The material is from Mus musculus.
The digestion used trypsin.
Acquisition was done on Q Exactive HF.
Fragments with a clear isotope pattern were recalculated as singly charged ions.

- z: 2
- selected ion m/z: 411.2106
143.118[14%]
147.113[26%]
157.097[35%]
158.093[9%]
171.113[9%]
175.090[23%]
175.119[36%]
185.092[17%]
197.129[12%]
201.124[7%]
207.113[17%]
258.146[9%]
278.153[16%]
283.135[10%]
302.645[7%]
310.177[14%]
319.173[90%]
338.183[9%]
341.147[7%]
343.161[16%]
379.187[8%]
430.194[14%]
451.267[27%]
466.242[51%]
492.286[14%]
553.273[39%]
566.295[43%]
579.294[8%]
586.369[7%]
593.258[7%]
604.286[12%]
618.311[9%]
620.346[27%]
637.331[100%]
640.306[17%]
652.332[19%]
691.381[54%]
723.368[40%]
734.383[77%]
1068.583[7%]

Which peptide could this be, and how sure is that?
  SPADIYR | 99%

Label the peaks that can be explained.
  637.331 y5+
  319.173 y5++
  734.383 y6+
  566.295 y4+
  175.119 y1+
  157.097 a2+
  451.267 y3+
  185.092 b2+
  158.093 y1-NH3+
  338.183 y2+

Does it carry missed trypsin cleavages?
None were missed.

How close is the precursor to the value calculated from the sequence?
Theory gives m/z 411.2112; the error is then -1.5 ppm.